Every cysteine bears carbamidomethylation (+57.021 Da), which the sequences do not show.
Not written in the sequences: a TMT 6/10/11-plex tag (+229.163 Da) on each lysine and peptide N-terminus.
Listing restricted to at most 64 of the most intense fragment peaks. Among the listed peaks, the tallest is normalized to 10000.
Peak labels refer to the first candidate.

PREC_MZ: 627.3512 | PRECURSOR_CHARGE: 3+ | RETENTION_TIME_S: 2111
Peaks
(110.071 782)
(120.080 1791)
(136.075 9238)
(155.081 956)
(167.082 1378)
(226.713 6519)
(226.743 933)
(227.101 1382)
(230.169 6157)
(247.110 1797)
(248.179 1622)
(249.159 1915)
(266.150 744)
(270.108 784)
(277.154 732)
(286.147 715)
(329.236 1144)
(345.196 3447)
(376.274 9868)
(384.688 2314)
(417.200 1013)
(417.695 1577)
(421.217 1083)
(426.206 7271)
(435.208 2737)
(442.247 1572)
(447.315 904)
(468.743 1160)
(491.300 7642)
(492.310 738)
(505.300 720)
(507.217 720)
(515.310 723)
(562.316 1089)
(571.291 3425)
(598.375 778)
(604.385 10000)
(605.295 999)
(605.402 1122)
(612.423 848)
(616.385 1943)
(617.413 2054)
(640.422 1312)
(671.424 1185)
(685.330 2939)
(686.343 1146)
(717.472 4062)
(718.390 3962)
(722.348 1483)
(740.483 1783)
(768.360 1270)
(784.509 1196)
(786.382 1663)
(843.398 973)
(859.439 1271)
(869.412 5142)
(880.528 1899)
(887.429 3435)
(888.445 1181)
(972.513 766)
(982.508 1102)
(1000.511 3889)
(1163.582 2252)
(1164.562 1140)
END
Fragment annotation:
ion	m/z
y_1 +K	376.27
y_2 +D	491.30
y_3 +L	604.39
y_4 +I	717.47
y_5 +Y	880.53
b_1 +D	345.20
b_2 +P	442.25
b_3 +E	571.29
b_4 +N	685.33
b_5 +T	786.38
b_6 +T	887.43
b_7 +L	1000.51
b_8 +Y	1163.58
b_5-H2O	768.36
b_6-H2O	869.41
b_7-H2O	982.51
a_6	859.44
a_7	972.51
internal PE	227.10
internal LY-CO	249.16
internal LY	277.15
imm. Y	136.08
tag ion	230.17
y_2 M+1	492.31
b_4 M+1	686.34
b_6 M+1	888.45
Top hit: DPENTTLYILDK 99%
Mods: only the fixed ones | Monoisotopic mass: 1879.0344 Da | Precursor mass error: -1.4 ppm | Intensity explained: 59% | Bond coverage: 11 of 11 | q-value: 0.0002 | Precursor neutral mass: 1879.032 Da | Order taken from the database: none

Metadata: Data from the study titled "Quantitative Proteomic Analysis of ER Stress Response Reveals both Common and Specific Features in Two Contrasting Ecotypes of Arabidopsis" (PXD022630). The sample was obtained from Arabidopsis thaliana. Conditions of this sample: material: whole seedlings. For digestion, trypsin was used. Instrument = Q Exactive; fragmentation = HCD.